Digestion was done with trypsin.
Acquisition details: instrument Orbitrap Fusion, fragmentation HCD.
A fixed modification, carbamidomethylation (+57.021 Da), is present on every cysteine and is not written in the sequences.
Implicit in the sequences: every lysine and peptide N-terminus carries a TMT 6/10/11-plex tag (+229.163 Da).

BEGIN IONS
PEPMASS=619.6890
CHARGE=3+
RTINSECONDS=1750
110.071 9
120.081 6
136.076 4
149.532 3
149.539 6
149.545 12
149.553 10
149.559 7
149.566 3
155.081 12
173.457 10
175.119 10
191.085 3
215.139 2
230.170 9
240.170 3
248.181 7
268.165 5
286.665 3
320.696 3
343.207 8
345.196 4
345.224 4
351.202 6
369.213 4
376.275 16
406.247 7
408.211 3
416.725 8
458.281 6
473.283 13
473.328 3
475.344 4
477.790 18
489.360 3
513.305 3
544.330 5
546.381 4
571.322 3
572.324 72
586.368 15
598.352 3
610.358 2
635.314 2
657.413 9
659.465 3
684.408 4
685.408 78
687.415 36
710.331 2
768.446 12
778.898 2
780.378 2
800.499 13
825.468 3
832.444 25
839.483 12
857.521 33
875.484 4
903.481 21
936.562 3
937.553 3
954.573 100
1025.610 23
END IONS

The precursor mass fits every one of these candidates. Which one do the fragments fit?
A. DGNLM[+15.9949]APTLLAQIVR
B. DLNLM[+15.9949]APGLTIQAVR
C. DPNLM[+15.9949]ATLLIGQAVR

It is B, DLNLM[+15.9949]APGLTIQAVR.

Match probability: 99%
Assigned peaks: internal PG 155.081 | y1 175.119 | internal LT 215.139 | tag ion 230.170 | internal PGL 268.165 | b1 345.196 | y3 345.224 | internal PGLT 369.213 | b2 458.281 | y4 473.283 | y9++ 477.790 | y10++ 513.305 | a3 544.330 | b3 572.324 | y5 586.368 | precursor-CH4SO+++ 598.352 | internal PGLTIQ 610.358 | a4 657.413 | b4 685.408 | y6 687.415 | b5-CH4SO 768.446 | y7 800.499 | b5 832.444 | b6-CH4SO 839.483 | y8 857.521 | a6 875.484 | b6 903.481 | y9-H2O 936.562 | y9-NH3 937.553 | y9 954.573 | y10 1025.610